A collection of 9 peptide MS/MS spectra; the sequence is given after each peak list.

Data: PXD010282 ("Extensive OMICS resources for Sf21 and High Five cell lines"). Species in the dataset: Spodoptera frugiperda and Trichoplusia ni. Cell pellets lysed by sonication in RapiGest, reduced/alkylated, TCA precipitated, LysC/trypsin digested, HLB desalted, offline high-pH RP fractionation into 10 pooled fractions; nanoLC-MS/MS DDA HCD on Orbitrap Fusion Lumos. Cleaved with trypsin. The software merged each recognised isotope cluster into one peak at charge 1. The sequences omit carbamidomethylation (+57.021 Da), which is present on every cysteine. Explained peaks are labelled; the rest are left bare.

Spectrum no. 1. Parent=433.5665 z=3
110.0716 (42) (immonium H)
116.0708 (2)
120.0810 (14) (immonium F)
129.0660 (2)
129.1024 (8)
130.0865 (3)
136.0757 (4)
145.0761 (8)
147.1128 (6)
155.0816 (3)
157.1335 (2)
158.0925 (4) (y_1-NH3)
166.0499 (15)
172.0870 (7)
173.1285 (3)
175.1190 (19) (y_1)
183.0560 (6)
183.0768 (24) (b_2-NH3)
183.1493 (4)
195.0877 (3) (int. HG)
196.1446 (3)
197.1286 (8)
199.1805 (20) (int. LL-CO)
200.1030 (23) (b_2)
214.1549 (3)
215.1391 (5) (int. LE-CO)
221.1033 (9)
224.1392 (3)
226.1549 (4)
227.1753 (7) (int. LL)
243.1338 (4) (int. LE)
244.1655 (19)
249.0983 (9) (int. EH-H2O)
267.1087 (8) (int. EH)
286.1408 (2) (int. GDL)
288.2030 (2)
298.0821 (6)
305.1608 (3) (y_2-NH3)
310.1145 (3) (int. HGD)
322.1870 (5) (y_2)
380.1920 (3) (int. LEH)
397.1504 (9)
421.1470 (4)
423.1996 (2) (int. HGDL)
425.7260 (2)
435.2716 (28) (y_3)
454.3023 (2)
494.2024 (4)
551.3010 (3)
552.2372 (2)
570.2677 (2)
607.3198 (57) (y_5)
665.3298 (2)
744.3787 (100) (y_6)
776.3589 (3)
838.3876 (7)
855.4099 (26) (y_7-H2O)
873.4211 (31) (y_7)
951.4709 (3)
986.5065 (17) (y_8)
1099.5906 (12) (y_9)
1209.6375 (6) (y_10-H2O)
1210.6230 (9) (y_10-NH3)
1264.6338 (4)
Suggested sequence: AQLLEHGDLFR (99%)
Molecular formula: C58H91N17O17; Precursor error: -0.2 ppm

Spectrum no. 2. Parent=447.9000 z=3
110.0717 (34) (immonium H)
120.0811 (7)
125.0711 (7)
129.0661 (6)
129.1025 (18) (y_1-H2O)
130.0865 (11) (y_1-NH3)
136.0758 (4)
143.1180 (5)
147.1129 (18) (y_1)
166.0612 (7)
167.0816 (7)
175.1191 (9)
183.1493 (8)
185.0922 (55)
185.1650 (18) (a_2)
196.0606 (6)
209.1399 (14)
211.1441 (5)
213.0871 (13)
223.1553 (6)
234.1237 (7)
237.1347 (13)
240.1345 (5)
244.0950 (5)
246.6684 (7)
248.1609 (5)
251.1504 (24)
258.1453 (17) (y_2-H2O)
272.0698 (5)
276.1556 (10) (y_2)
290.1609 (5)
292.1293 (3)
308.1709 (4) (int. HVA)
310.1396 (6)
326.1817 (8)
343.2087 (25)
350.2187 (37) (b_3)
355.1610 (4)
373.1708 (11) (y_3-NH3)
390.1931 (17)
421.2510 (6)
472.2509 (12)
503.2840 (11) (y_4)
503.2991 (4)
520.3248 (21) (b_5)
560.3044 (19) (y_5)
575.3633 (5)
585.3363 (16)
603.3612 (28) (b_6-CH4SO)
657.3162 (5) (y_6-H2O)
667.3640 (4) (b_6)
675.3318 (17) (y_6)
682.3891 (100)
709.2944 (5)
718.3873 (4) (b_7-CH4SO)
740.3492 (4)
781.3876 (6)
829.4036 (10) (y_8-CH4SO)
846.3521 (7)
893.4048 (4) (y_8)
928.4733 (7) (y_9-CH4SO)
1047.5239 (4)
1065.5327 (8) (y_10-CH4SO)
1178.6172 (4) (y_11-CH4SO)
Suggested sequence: VLHVAM(+15.99)DGLNEK (99%)
Molecular formula: C57H96N16O19S; Precursor error: +1.7 ppm

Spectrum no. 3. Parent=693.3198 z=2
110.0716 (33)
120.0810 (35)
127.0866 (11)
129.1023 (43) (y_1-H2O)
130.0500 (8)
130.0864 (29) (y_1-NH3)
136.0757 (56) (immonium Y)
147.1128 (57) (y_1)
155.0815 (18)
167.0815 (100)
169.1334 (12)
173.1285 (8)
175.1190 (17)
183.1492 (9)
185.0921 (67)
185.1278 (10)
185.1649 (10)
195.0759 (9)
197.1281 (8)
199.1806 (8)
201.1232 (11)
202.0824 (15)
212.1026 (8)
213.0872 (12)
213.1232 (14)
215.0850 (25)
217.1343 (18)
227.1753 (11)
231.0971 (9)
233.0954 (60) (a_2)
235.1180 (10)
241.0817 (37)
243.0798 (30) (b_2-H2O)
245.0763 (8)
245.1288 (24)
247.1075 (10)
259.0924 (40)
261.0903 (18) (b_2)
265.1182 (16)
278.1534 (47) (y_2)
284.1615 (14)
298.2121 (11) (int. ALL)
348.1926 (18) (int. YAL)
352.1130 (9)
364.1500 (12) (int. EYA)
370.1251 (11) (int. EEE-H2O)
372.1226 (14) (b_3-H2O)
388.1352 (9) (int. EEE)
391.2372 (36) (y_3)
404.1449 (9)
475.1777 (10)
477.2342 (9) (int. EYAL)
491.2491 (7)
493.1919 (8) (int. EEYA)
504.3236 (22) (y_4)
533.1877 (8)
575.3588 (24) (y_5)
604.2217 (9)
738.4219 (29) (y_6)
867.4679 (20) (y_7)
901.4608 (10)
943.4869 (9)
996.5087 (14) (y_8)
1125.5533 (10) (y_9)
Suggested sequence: EMEEEYALLMK (99%)
Molecular formula: C60H96N12O21S2; Precursor error: -0.3 ppm

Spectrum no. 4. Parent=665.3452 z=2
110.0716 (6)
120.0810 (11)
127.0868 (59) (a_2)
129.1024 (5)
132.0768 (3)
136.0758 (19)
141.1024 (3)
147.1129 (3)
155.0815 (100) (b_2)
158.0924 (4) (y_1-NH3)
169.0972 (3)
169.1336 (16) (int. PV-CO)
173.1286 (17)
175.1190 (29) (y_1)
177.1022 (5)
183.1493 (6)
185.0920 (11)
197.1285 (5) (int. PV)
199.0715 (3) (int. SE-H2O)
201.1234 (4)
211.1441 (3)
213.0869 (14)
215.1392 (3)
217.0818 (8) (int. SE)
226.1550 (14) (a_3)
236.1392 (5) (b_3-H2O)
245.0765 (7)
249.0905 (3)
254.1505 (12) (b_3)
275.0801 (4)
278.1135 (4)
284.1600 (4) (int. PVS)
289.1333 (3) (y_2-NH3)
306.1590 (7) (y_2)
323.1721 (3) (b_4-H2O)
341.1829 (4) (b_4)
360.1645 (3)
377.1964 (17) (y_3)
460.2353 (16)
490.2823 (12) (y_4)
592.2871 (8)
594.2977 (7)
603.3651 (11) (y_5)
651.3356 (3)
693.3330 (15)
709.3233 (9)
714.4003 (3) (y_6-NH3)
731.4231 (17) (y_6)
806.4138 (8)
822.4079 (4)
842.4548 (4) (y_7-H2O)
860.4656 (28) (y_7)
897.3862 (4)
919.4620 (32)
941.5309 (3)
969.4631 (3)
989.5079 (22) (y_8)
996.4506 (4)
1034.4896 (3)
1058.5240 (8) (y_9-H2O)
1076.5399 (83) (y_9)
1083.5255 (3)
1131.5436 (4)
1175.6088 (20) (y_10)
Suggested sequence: GPVSEEQLLAMR (99%)
Molecular formula: C56H96N16O19S; Precursor error: +0.0 ppm

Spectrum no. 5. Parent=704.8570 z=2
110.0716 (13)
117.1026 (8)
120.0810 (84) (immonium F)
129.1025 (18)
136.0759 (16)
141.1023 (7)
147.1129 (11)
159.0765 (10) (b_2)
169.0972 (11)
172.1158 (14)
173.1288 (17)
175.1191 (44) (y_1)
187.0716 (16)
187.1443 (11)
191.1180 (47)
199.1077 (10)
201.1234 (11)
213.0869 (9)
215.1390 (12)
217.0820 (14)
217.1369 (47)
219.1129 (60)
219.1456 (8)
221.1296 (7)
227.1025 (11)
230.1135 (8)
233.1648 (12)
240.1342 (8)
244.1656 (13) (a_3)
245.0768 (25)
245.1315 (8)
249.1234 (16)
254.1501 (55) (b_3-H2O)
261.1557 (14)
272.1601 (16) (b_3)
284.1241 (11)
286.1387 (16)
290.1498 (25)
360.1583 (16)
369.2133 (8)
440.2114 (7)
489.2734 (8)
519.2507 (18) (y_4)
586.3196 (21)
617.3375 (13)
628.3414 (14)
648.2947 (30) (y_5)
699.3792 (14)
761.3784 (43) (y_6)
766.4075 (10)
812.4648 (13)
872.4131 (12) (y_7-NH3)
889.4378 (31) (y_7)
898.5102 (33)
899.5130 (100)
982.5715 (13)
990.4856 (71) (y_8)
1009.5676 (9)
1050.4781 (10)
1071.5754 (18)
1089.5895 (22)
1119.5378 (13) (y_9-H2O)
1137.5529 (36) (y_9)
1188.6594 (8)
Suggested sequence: ASLFTQLENTER (99%)
Molecular formula: C60H97N17O22; Precursor error: +0.0 ppm; Protein: Mitochondrial import receptor subunit TOM70 (SFRICE005413.2, A0A2H1VZ49)

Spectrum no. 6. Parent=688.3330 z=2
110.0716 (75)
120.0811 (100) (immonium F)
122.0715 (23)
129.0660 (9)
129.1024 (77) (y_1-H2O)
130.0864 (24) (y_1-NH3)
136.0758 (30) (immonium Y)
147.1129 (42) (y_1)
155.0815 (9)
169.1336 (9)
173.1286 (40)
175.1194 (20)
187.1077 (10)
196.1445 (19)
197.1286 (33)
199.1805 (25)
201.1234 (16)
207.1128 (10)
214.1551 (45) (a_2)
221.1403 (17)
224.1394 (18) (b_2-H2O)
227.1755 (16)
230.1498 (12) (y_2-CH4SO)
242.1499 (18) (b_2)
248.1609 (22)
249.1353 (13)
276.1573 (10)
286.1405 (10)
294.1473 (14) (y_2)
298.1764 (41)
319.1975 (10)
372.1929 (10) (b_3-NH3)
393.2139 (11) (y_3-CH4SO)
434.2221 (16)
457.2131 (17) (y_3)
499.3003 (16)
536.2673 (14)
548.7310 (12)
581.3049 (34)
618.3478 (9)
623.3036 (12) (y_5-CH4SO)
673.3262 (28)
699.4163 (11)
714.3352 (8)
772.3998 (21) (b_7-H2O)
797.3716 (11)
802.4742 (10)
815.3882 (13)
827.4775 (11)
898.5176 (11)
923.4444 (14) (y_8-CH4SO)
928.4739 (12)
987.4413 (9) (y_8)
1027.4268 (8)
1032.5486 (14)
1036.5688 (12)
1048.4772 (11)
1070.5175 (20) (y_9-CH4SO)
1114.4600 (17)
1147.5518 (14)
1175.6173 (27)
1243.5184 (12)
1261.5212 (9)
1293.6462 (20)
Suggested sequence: QLFSNVTEYM(+15.99)K (99%)
Molecular formula: C61H94N14O20S; Precursor error: +1.8 ppm

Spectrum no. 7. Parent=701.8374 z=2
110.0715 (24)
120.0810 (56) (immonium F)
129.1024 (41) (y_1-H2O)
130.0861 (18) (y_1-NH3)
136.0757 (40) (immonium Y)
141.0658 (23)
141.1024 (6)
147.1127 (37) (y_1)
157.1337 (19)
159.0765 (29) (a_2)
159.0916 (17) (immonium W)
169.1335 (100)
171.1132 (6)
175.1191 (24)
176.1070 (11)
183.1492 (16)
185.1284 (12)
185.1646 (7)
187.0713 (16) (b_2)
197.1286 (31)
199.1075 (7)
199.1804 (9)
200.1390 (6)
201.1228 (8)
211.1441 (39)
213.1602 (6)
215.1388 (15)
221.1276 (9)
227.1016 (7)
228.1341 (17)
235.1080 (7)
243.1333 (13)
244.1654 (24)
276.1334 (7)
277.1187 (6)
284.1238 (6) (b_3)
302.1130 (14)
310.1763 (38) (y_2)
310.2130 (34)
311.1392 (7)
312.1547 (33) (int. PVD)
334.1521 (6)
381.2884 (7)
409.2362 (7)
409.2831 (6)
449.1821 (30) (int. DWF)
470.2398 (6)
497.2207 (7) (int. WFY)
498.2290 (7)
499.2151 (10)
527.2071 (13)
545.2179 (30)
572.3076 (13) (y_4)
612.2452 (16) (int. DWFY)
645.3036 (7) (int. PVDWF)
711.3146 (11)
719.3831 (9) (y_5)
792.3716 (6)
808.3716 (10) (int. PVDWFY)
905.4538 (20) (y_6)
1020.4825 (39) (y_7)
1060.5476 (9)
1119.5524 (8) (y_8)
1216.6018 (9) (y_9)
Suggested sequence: GEPVDWFYVYK (99%)
Molecular formula: C70H91N13O18; Precursor error: -0.2 ppm

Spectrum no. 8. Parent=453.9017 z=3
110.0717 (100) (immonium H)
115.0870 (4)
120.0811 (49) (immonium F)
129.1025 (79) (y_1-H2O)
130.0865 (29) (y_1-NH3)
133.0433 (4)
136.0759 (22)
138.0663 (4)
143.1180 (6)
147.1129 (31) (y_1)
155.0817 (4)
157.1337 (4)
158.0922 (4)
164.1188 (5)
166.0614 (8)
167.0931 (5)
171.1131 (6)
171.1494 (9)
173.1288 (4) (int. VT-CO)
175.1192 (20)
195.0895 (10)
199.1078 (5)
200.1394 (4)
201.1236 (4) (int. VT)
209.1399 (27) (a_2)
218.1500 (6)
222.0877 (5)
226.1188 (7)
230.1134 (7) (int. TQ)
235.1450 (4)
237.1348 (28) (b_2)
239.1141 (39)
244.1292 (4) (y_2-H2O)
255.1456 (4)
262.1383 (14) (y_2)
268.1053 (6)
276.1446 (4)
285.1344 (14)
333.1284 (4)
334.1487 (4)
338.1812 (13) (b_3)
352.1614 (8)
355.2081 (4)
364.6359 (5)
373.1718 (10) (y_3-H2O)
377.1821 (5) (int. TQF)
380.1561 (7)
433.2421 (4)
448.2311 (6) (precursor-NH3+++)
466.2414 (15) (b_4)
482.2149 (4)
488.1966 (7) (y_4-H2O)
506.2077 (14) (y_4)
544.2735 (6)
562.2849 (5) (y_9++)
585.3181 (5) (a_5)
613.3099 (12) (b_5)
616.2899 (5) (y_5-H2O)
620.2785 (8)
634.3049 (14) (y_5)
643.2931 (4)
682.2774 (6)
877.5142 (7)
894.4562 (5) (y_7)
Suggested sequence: HVTQFIKDEDK (99%)
Molecular formula: C60H94N16O20; Precursor error: +0.2 ppm

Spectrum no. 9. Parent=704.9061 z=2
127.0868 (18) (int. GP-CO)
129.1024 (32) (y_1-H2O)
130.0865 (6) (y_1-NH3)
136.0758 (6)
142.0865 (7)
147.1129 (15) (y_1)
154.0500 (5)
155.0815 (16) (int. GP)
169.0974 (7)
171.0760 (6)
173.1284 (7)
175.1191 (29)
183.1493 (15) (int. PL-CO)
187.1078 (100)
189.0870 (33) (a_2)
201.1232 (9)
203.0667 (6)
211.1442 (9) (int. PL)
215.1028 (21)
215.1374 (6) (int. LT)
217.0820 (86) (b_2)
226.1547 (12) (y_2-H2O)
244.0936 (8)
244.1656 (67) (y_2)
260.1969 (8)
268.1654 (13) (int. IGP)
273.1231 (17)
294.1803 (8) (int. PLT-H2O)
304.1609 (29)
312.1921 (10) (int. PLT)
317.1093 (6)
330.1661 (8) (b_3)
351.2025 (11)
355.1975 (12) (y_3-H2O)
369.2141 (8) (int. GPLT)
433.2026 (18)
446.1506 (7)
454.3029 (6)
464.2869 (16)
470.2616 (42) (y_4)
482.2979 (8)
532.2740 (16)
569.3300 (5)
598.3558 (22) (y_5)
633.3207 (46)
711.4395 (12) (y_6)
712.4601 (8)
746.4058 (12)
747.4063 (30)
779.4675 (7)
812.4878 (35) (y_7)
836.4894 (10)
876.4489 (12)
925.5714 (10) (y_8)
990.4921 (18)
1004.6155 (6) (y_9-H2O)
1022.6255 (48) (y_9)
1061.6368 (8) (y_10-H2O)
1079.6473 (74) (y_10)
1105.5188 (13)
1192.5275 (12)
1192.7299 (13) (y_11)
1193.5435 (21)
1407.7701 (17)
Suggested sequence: SEIGPLTIKPEPK (99%)
Molecular formula: C64H109N15O20; Precursor error: +0.2 ppm